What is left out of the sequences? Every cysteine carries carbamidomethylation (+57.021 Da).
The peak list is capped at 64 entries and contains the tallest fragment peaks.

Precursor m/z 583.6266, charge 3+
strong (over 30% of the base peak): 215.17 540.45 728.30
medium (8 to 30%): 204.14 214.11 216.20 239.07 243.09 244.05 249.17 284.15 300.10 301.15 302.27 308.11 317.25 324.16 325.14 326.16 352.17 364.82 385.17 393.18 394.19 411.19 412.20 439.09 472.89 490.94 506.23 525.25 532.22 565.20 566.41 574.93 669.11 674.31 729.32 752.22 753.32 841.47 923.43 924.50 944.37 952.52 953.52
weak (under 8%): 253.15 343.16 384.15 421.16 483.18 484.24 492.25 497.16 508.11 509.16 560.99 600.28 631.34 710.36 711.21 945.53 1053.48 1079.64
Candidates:
* HLAALPAMPNDNLDEK (prob. 90%)
Mass error: +0.9 ppm; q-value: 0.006; From protein: Deferrochelatase (efeB, P39597)
Labelled peaks: 944.37 (y8) | 472.89 (y8²⁺) | 393.18 (b4) | 506.23 (b5) | 674.31 (b7) | 566.41 (b11²⁺) | 600.28 (y5-H2O) | 728.30 (b14-H2O²⁺) | 945.53 (y8 iso1)

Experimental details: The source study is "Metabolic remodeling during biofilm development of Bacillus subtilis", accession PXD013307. The sample was obtained from Bacillus subtilis subsp. subtilis NCIB 3610 = ATCC 6051 = DSM 10. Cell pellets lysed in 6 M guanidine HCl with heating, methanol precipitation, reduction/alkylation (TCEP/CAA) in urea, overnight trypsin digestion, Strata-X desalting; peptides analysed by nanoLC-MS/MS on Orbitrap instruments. The sample: strain: NCIB 3610; material: pellicle biofilm cells; time: 28 h. Digestion: trypsin. Fragment ions were generated by HCD. Fragment tolerance: 0.5 m/z.